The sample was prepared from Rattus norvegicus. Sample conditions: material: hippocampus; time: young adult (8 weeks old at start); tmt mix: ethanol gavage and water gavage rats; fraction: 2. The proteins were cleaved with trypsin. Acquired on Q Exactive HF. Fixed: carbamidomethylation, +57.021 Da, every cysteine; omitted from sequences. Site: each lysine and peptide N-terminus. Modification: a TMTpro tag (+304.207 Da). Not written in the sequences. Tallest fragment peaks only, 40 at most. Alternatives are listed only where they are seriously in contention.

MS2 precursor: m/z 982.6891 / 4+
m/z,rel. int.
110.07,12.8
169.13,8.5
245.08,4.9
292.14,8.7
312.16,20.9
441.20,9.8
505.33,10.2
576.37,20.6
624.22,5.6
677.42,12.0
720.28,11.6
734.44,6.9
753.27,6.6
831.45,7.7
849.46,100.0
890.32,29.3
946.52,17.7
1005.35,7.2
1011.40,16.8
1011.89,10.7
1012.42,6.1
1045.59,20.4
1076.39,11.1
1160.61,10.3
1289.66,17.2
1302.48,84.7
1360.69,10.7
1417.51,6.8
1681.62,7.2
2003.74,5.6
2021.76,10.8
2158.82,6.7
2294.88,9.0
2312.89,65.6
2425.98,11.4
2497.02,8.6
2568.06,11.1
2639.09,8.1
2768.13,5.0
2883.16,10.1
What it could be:
- TVATGDPVDEAAALPGHPQDTYDPEADHECCER (prob. 99%)
Intensity explained: 94%; Backbone bonds with an ion: 23 of 32; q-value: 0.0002; Source protein: Potassium voltage-gated channel subfamily A member 2 (Kcna2, P63142); Taxon: Rattus norvegicus; Observed mass: 3926.727 Da
Peak annotations: 110.07 [immonium H], 245.08 [int. DE], 292.14 [int. PGH], 312.16 [int. DPV], 441.20 [int. PVDE], 505.33 [b2], 576.37 [b3], 624.22 [y4], 677.42 [b4], 720.28 [y17^3+], 734.44 [b5], 753.27 [y5], 831.45 [b6-H2O], 849.46 [b6], 890.32 [y6], 946.52 [b7], 1005.35 [y7], 1045.59 [b8], 1076.39 [y8], 1160.61 [b9], 1289.66 [b10], 1302.48 [y10], 1360.69 [b11], 1417.51 [y11], 1681.62 [y13], 2003.74 [y16-H2O], 2021.76 [y16], 2158.82 [y17], 2294.88 [y19-H2O], 2312.89 [y19], 2425.98 [y20], 2497.02 [y21], 2568.06 [y22], 2639.09 [y23], 2768.13 [y24], 2883.16 [y25]